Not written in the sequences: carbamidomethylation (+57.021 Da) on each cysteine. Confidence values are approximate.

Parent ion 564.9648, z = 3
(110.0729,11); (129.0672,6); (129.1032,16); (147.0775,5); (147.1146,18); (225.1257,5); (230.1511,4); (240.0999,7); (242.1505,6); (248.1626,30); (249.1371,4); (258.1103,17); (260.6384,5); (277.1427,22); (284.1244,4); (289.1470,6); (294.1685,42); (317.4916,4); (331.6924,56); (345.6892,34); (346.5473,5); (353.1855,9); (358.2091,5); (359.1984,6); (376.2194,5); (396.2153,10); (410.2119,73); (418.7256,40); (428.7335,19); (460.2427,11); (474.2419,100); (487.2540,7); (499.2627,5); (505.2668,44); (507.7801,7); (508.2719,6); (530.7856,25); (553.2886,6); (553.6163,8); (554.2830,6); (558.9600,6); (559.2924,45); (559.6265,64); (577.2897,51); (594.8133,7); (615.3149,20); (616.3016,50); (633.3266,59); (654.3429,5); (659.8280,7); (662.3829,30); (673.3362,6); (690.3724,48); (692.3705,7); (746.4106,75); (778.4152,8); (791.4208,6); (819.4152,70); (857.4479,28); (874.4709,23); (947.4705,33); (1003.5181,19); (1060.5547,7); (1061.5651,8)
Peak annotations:
| m/z | ion |
|---|---|
| 147.1146 | y(1) |
| 248.1626 | y(2) |
| 376.2194 | y(3) |
| 505.2668 | y(4) |
| 633.3266 | y(5) |
| 746.4106 | y(6) |
| 874.4709 | y(7) |
| 1003.5181 | y(8) |
| 778.4152 | y(13)²⁺ |
| 294.1685 | b(2) |
| 260.6384 | b(4)²⁺ |
| 577.2897 | b(5) |
| 289.1470 | b(5)²⁺ |
| 690.3724 | b(6) |
| 345.6892 | b(6)²⁺ |
| 819.4152 | b(7) |
| 410.2119 | b(7)²⁺ |
| 947.4705 | b(8) |
| 474.2419 | b(8)²⁺ |
| 1060.5547 | b(9) |
| 530.7856 | b(9)²⁺ |
| 594.8133 | b(10)²⁺ |
| 129.1032 | y(1)-H2O |
| 230.1511 | y(2)-H2O |
| 358.2091 | y(3)-H2O |
| 359.1984 | y(3)-NH3 |
| 487.2540 | y(4)-H2O |
| 615.3149 | y(5)-H2O |
| 616.3016 | y(5)-NH3 |
| 857.4479 | y(7)-NH3 |
| 428.7335 | y(7)-H2O²⁺ |
| 277.1427 | b(2)-NH3 |
| 662.3829 | a(6) |
| 791.4208 | a(7) |
| 558.9600 | parent-H2O³⁺ |
| 559.2924 | parent-NH3³⁺ |
| 240.0999 | int EQ-H2O |
| 242.1505 | int QL |
| 258.1103 | int EQ |
| 284.1244 | int PEG |
| 110.0729 | immonium H |
| 559.6265 | parent-NH3³⁺ 13C |
| 1061.5651 | b(9) 13C |
Call: HRPEGLEQLQEQTK 99%
PTMs: none
Calculated mass: 1691.8591 Da
Cleavages seen: 12 of 13
Protein: A-type potassium channel modulatory protein KCNIP2 (KCNIP2, Q9NS61)
Location: 88-101
Species: Homo sapiens
Measured neutral mass: 1691.873 Da
Residues the ladder does not order: P3-E4

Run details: Source organism: Homo sapiens. The experiment used HCD for fragmentation.